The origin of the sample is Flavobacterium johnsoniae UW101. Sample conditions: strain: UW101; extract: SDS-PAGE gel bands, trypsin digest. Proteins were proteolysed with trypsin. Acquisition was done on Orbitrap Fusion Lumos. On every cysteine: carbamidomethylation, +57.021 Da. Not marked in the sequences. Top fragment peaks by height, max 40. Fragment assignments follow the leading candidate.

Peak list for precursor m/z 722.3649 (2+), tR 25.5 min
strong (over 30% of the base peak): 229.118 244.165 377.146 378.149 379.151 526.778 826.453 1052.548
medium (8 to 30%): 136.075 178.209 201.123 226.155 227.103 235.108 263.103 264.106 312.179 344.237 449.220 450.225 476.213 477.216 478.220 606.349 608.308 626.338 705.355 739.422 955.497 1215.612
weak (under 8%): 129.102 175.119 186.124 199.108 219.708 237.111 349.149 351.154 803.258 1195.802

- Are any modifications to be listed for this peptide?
  No, there is none to report.

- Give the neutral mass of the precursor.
  1442.715 Da; that is (m/z − 1.00728) times 2.

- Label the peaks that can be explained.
  175.119 y_1 | 312.179 y_2 | 626.338 y_5 | 739.422 y_6 | 826.453 y_7 | 955.497 y_8 | 1052.548 y_9 | 526.778 y_9^2 | 1215.612 y_10 | 608.308 y_10^2 | 229.118 b_2 | 201.123 a_2 | 199.108 internal PE-28 | 227.103 internal PE | 136.075 Y immonium

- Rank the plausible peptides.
  VEYPESLNTVHR
Confidence in the match: very high, 99%

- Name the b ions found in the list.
  b2.

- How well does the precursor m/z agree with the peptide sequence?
  The error is -0.1 ppm relative to the theoretical m/z of 722.3650.

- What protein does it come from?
  VWFA domain-containing protein (Fjoh_2058, A5FI82), residues 1152 to 1163.

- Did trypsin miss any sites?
  None.